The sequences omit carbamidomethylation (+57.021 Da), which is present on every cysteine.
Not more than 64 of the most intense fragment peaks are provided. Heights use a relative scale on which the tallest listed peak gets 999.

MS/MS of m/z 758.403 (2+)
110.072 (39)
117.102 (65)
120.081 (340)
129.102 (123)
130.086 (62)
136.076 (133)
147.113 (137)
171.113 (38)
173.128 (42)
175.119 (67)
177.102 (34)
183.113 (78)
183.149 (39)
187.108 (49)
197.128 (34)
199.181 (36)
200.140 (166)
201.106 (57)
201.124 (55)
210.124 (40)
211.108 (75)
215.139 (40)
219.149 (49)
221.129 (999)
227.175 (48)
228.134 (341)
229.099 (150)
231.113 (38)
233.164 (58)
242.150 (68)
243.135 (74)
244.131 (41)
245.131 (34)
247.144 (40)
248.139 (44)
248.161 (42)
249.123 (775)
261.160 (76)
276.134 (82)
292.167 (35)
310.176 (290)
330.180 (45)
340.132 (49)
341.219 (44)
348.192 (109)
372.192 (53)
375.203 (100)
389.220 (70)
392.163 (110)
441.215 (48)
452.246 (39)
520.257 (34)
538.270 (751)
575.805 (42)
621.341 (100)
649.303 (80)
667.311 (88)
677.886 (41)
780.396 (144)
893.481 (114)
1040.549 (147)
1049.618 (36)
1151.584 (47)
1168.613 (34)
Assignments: 147.113 y1 +K, 310.176 y2 +Y, 441.215 y3 +M, 538.270 y4 +P, 667.311 y5 +E, 780.396 y6 +L, 893.481 y7 +I, 1040.549 y8 +F, 1168.613 y9 +Q, 249.123 b2 +TF, 348.192 b3 +V, 129.102 y1-18, 130.086 y1-17, 292.167 y2-18, 520.257 y4-18, 649.303 y5-18, 1151.584 y9-17, 575.805 y9-18^2+, 231.113 b2-18, 330.180 b3-18, 221.129 a2, 199.181 IL-28 internal, 200.140 VQ-28 internal, 201.106 PM-28 internal, 215.139 LE-28 internal, 219.149 FV-28 internal, 227.175 IL internal, 228.134 VQ internal, 229.099 PM internal, 233.164 FI-28 internal, 243.135 LE internal, 247.144 FV internal, 248.139 QF-28 internal, 261.160 FI internal, 276.134 QF internal, 375.203 FVQ internal, 389.220 QFI internal, 392.163 PMY internal, 120.081 imm F, 136.076 imm Y
What it could be:
- TFVQFILEPMYK | firm, 99%
Calculated monoisotopic mass: 1514.7843 Da
Intensity explained: 84%
Bonds covered: 10 of 11
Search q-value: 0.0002

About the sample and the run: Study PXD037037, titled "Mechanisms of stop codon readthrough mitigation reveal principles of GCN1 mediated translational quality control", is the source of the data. The study's record names Caenorhabditis elegans and Homo sapiens. Proteins were digested with trypsin. Instrument: Q Exactive HF; fragmentation: HCD.